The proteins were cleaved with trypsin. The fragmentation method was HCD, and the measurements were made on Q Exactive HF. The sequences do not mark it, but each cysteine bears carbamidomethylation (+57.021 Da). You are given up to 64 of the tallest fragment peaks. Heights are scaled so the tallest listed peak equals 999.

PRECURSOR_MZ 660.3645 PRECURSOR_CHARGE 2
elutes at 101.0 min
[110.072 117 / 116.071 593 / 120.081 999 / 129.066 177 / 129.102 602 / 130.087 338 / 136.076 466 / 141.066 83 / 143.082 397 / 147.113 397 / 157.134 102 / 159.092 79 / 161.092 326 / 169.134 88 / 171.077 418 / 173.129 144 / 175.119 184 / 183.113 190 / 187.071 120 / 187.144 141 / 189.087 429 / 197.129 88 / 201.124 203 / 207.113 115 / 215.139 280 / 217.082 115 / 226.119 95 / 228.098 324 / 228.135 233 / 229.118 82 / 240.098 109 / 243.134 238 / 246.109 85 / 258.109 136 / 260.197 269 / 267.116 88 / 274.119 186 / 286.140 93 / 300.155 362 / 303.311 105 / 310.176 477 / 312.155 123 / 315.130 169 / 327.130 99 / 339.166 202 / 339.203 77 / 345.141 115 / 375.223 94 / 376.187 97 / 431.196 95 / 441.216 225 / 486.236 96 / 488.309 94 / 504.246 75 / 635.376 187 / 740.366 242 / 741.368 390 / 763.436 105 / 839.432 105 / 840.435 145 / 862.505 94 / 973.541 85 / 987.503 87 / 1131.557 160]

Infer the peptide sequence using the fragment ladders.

The neutral mass of the precursor (m/z 660.3645, 2+) is 1318.714 Da.

The y ions, taken from the C-terminus, build up from water plus a proton (19.018):
y1 147.113: +128.095 = K
y2 260.197: +113.084 = L/I
y3 375.223: +115.026 = D
y4 488.309: +113.086 = L/I
y5 635.376: +147.067 = F
y6 763.436: +128.060 = Q
y7 862.505: +99.069 = V
Step from the last y ion to MH+: 457.22 = a gap (residues unknown)

These steps get as far as <457.22>VQFLDLK, leaving the gaps open. Read L as L or I.

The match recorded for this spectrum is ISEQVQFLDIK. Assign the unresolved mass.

457.22 = ISEQ (calculated 457.217)
The peptide's calculated mass is 1318.713 Da.

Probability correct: 99%
Annotated peaks: y1 = 147.113 | y2 = 260.197 | y3 = 375.223 | y4 = 488.309 | y5 = 635.376 | y6 = 763.436 | y7 = 862.505 | b2 = 201.124 | y1-18 = 129.102 | y1-17 = 130.087 | y8-17 = 973.541 | b2-18 = 183.113 | b3-18 = 312.155 | a2 = 173.129 | int. SEQ-18 = 327.130 | int. SEQ = 345.141 | int. FLD = 376.187 | int. QFLD = 504.246 | imm F = 120.081
Likely interfering peptide: STGSFVGELMYK, charge 2, m/z 659.82; its peaks: b2 = 189.087 | b3 = 246.109 | y2 = 310.176 | y3 = 441.216 | y6 = 740.366 | y7 = 839.432